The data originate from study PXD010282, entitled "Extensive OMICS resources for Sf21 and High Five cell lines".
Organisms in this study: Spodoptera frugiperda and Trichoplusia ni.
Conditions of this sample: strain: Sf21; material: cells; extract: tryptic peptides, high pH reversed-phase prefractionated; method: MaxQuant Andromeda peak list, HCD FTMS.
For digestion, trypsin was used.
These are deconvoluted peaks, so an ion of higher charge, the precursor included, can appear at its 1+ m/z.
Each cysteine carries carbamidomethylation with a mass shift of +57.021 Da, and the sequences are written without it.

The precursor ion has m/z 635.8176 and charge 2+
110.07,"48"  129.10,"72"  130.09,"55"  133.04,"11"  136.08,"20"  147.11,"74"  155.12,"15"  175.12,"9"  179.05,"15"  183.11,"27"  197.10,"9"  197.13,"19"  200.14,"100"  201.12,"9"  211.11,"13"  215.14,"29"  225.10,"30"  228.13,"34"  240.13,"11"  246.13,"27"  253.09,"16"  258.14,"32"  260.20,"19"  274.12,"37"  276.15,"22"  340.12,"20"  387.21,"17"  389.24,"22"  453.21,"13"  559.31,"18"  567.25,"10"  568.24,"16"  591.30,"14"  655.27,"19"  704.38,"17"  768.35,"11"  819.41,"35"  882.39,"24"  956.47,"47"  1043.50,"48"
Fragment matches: 110.07 = Imm-H | 129.10 = y1-H2O | 130.09 = y1-NH3 | 147.11 = y1 | 183.11 = internal-LS-H2O | 197.10 = internal-SH-CO | 200.14 = a2 | 201.12 = internal-LS | 211.11 = b2-NH3 | 225.10 = internal-SH | 228.13 = b2 | 253.09 = internal-HD | 258.14 = y2-H2O | 276.15 = y2 | 340.12 = internal-SHD | 389.24 = y3 | 453.21 = internal-LSHD | 567.25 = b5 | 591.30 = y5 | 704.38 = y6 | 819.41 = y7 | 882.39 = b8 | 956.47 = y8 | 1043.50 = y9
Candidate peptides:
1. NLSHDLSDLEK (0.99)
Formula: C53H87N15O21
Monoisotopic mass: 1269.6201 Da
Precursor mass error: +0.4 ppm
Bond coverage: 8 of 10
Neutral mass: 1269.621 Da
Residues the ladder does not order: N1-L2, S7-D8